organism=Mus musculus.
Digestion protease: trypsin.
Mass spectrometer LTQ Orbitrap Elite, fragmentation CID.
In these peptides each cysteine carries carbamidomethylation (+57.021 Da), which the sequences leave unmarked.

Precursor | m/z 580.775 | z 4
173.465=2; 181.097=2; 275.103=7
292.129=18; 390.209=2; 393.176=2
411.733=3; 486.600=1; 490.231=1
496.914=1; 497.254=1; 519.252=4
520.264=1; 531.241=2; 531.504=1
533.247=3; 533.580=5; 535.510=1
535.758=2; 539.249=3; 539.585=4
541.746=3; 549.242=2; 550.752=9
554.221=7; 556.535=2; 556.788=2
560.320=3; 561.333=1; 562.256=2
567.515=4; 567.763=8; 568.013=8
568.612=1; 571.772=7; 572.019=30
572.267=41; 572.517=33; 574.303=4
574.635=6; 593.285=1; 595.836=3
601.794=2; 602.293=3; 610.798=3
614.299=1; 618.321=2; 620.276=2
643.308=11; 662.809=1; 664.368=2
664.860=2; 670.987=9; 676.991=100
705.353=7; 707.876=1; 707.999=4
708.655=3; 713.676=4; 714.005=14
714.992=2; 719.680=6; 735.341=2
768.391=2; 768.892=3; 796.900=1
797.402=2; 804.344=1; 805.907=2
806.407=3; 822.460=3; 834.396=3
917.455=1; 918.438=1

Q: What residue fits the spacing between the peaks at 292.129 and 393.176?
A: The peaks are 101.047 apart, matching threonine (T) with residue mass 101.048.

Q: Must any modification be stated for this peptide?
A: No, none to report.

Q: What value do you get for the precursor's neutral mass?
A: 2319.071 Da, where the mass equals 4 times (m/z − 1.00728).

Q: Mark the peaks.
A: y3+ = 390.209, y4+ = 519.252, y5+ = 618.321, y6+ = 705.353, y7+ = 834.396, y9++ = 550.752, y15+++ = 614.299, y16+++ = 643.308, y17+++ = 676.991, y18+++ = 719.680, b2+ = 292.129, b3+ = 393.176, b10++ = 610.798, b13+++ = 539.249, y9-H2O++ = 541.746, b2-NH3+ = 275.103, b10-H2O++ = 601.794, b12-NH3++ = 735.341, b13+++ isotope = 539.585, b10-H2O++ isotope = 602.293

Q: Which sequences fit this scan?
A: YQTSQERVVEEHESVEQSR
Confidence: very strong, 99%